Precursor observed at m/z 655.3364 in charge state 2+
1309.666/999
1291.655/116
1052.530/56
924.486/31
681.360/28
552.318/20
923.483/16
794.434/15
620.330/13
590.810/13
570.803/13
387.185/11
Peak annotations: b3 (387.185) | y3 (552.318) | y8 2+ (590.810) | y4 (681.360) | y5 (794.434) | y6 (923.483) | y7 (1052.530) | parent (1309.666)
Putative IDs:
1. EKEEIEK(+86.04)YR (toss-up)
Neutral mass: 1308.658 Da

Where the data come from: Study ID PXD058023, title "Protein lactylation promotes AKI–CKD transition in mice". The biological material was derived from Mus musculus. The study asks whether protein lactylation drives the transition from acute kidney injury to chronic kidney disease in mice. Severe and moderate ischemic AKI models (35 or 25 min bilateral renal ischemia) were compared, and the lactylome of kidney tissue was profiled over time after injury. Sample conditions: material: kidney. The digest was prepared with trypsin. The peptides were measured on timsTOF Pro. Note that fragments of known charge are reported as if singly charged.